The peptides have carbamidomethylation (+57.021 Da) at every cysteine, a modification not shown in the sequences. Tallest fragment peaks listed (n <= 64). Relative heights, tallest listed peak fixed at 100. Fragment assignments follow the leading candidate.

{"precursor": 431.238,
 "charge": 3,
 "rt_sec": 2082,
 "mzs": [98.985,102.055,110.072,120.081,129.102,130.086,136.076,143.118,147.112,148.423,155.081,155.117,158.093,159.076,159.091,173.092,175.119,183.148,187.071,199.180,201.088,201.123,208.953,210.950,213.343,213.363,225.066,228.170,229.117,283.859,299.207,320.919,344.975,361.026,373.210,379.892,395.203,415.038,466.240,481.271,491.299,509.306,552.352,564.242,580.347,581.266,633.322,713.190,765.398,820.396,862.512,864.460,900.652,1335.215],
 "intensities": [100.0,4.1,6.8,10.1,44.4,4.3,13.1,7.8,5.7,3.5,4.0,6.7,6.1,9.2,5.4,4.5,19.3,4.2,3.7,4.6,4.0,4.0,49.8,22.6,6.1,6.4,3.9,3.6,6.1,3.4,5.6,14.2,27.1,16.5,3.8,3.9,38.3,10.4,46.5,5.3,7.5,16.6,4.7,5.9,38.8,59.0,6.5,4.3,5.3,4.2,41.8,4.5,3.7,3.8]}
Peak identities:
y1 +R: 175.119
y3 +GY: 395.203
y4 +A: 466.240
y5 +D: 581.266
y7 +AI: 765.398
y8 +V: 864.460
b2 +EA: 201.088
y1-NH3: 158.093
y5-NH3: 564.242
b5-H2O: 509.306
b6-H2O: 580.347
a1: 102.055
a2: 173.092
AVK internal: 299.207
imm(Y): 136.076
ID: EAVKVAIDAGYR - 99%
Modifications: none
Elemental formula: C57H94N16O18
Calculated monoisotopic mass: 1290.6932 Da
Matched intensity: 36%
Neutral mass: 1290.692 Da

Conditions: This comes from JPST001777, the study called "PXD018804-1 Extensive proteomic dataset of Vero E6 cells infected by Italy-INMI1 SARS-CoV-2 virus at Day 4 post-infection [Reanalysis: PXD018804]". The sample: organism: Chlorocebus sabaeus and SARS-CoV-2; strain: Vero E6 cells; virus isolate Italy-INMI1; material: cells; treatment: SARS-CoV-2 infection; dose: multiplicity of infection 0.01; time: 4 days post-infection. Protein cleavage by trypsin. Run on Q Exactive HF.